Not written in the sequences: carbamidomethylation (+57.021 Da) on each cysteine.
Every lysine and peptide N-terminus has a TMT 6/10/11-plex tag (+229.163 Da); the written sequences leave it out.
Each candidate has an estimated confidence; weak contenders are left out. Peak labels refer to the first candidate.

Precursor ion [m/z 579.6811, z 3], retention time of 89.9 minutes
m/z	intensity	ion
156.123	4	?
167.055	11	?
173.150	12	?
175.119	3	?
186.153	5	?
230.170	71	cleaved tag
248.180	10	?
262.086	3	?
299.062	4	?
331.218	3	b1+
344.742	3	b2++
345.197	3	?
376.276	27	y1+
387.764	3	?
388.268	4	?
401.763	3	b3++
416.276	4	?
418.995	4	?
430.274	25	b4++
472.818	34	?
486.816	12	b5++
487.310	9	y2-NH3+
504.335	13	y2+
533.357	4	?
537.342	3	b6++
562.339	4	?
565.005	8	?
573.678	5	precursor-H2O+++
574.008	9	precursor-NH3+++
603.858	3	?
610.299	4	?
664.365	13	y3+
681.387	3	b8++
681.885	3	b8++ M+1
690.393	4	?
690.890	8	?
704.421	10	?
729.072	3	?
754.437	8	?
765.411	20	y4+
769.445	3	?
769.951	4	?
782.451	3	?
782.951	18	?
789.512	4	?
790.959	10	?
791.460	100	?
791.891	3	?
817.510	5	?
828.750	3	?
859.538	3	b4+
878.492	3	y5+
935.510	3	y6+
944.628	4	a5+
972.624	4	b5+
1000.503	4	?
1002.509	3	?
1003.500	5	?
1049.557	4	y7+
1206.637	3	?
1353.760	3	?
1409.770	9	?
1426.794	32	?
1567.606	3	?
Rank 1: TKNGITCQK
Probability: 99%
Could also be: n/a
Modified residues: only the fixed ones; Molecular formula: C66[13C]12H136N17[15N]3O21S; Error: -0.5 ppm; Protein match: Plasminogen (PLG, P00747); Order not shown by the fragments: none

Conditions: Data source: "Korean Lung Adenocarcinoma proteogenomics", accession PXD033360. Source organism: Homo sapiens. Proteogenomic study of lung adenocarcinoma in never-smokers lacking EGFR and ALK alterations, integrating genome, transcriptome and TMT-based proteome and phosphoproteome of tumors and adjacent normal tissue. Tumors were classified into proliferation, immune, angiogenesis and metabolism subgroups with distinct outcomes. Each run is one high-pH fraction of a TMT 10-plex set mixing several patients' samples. Conditions of this sample: material: lung tissue; clinical group: never-smoker lung adenocarcinoma without EGFR or ALK alteration; extract: tryptic peptides, high-pH reversed-phase fraction, global proteome; fraction: 20. Digestion of the proteins employed trypsin. Fragmentation by HCD; spectra measured on Q Exactive.